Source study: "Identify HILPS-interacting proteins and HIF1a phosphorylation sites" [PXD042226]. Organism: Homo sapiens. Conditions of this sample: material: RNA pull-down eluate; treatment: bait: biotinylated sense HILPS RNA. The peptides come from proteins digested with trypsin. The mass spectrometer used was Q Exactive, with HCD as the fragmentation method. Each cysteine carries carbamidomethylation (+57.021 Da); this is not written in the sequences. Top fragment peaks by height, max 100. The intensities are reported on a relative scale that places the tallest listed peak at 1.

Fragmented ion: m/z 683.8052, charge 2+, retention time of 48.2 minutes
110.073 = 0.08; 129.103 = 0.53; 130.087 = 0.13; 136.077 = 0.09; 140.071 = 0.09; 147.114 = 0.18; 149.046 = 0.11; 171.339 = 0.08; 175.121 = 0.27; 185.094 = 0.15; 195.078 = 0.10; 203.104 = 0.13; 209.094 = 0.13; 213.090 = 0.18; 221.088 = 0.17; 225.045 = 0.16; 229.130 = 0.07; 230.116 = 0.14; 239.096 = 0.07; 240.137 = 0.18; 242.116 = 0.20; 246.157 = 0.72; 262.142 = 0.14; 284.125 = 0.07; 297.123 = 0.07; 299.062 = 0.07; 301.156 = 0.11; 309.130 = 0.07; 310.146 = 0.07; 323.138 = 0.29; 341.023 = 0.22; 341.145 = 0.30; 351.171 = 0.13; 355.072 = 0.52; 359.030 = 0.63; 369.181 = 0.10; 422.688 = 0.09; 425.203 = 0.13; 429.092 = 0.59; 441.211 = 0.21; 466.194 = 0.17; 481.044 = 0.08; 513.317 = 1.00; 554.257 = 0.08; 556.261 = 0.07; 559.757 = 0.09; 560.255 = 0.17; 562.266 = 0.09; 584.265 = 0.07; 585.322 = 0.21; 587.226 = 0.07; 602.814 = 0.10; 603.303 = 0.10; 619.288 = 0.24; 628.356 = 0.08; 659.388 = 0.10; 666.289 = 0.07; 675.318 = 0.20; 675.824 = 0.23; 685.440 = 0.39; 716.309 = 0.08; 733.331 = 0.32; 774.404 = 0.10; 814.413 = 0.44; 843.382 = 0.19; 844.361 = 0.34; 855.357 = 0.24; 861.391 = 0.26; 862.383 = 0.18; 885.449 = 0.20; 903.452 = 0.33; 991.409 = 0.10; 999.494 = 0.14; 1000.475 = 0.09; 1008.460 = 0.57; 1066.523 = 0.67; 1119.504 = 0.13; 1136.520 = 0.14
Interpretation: ETQFQNGHYDK (confidence 99%)
Modified residues: none; Calculated mass: 1365.5949 Da; Error: +0.7 ppm; Source protein: Acetyl-CoA carboxylase 1 (ACACA, Q13085); Position in protein: 998-1008; Taxon: Homo sapiens
Peak labels: [(147.11, "y1"), (262.14, "y2"), (425.20, "y3"), (562.27, "y4"), (619.29, "y5"), (310.15, "y5 2+"), (733.33, "y6"), (861.39, "y7"), (1008.46, "y8"), (1136.52, "y9"), (129.10, "y1-H2O"), (130.09, "y1-NH3"), (716.31, "y6-NH3"), (843.38, "y7-H2O"), (844.36, "y7-NH3"), (422.69, "y7-NH3 2+"), (559.76, "y9-H2O 2+"), (560.26, "y9-NH3 2+"), (213.09, "b2-H2O"), (341.15, "b3-H2O"), (203.10, "a2"), (110.07, "immonium H"), (136.08, "immonium Y")]